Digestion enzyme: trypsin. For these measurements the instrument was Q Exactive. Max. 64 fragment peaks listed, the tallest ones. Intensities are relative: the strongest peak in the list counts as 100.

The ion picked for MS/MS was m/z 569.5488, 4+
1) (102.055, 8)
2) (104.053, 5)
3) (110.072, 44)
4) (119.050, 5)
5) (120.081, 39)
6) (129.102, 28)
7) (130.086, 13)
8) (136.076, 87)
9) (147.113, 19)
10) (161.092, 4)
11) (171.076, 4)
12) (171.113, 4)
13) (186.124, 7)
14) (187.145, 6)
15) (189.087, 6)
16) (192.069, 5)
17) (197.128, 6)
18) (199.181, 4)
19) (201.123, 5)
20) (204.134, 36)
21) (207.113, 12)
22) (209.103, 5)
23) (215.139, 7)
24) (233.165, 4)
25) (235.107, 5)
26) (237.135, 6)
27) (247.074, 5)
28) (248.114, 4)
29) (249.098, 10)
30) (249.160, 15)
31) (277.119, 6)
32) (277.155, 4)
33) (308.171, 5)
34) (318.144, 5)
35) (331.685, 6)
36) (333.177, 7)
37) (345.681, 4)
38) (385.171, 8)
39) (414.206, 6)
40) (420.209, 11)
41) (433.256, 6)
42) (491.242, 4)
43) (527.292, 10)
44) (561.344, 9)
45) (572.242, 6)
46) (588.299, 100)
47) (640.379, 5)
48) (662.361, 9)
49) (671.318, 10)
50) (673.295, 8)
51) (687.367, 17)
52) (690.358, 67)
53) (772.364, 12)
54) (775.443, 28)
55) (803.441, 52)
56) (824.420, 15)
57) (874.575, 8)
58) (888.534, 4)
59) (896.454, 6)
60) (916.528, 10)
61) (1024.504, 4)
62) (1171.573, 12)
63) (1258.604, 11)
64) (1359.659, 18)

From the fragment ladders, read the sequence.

In neutral form, the 4+ precursor at m/z 569.5488 has a mass of 2274.166 Da.

y ions in order from the C-terminus, measured from water plus a proton (19.018):
y1 147.113: +128.095 = K
y2 204.134: +57.021 = G
y3 333.177: +129.043 = E
y4 420.209: +87.032 = S
y5 491.242: +71.033 = A
y6 588.299: +97.057 = P
y7 687.367: +99.068 = V
y8 824.420: +137.053 = H
y10 1024.504: +200.084 = perhaps A + E (order unknown)
y11 1171.573: +147.069 = F
y12 1258.604: +87.031 = S
y13 1359.659: +101.055 = T
Remainder from the last y ion to MH+: 915.51 = a gap of unknown composition

The b-ion series, read from the N-terminus, with a start of 1.007 (one proton):
b2 277.155: +276.148 = perhaps L/I + Y (order unknown)
b3 433.256: +156.101 = R
b5 690.358: +257.102 = perhaps A + W, or E + Q (order unknown)
b6 803.441: +113.083 = L/I
b7 916.528: +113.087 = L/I

Result: {276.148}R{257.102}LLTSF{200.084}HVPASEGK, incomplete where a mass is shown. Each L may be isoleucine.

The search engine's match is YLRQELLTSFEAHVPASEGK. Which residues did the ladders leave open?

Gap 276.148 -> YL (276.147)
Gap 257.102 -> QE (257.101)
Gap 200.084 -> EA (200.080)
Its calculated mass is 2274.164 Da, and the precursor gives 2274.166.

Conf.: almost certain, 99%
Peak identities:
102.06: immonium E
110.07: immonium H
120.08: immonium F
129.10: y1-H2O
130.09: y1-NH3
136.08: immonium Y
147.11: y1
161.09: internal TS-CO
171.08: internal TS-H2O
186.12: y2-H2O
187.15: internal LT-CO
189.09: internal TS
197.13: internal VP
204.13: y2
207.11: internal SF-CO
209.10: internal AH
215.14: internal LT
235.11: internal SF
237.14: internal HV
249.16: a2
277.12: internal FE
277.16: b2
308.17: internal AHV
333.18: y3
345.68: b5^2+
385.17: internal PASE
420.21: y4
433.26: b3
491.24: y5
527.29: internal LRQE
588.30: y6
662.36: a5
687.37: y7
690.36: b5
775.44: a6
803.44: b6
824.42: y8
888.53: a7
916.53: b7
1024.50: y10
1171.57: y11
1258.60: y12
1359.66: y13